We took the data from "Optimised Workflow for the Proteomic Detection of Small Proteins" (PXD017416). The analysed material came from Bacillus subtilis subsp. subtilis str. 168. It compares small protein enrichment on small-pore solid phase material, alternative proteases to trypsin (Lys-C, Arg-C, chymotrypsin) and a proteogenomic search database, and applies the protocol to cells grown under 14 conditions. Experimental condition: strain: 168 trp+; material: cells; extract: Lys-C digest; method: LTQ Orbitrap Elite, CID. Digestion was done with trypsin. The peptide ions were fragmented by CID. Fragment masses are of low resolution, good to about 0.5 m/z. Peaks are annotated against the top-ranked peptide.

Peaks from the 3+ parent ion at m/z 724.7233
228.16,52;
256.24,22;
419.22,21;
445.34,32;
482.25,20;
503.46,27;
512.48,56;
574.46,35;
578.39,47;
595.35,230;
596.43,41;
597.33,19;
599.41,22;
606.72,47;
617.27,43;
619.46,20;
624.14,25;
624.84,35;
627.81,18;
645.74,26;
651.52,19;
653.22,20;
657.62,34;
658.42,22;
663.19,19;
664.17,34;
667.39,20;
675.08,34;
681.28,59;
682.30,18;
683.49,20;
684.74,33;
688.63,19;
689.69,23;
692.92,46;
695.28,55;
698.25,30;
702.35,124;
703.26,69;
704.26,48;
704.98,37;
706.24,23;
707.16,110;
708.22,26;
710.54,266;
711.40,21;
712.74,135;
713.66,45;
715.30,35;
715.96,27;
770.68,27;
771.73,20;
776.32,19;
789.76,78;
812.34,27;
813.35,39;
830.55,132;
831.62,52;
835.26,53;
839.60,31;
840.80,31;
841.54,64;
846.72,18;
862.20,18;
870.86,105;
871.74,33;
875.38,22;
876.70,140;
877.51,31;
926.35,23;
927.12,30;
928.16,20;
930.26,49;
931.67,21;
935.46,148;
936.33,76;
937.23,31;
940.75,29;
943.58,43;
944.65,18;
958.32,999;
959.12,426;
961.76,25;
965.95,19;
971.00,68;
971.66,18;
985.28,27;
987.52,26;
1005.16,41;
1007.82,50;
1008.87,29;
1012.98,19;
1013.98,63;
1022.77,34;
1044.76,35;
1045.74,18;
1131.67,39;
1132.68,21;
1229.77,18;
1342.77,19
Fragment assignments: y4+ 445.34 | y5+ 574.46 | y6+ 702.35 | y7+ 830.55 | y8+ 943.58 | y10+ 1131.67 | y17++ 930.26 | b4+ 482.25 | b5+ 595.35 | b7+ 839.60 | b12+ 1342.77 | b17++ 935.46 | b5+ iso1 596.43 | y6+ iso1 703.26 | y7+ iso1 831.62 | y8+ iso1 944.65 | y10+ iso1 1132.68
Rank 1: [Carbamyl]-RNPALPFTTSTLQQEAARK (80%)
Observed mass: 2171.148 Da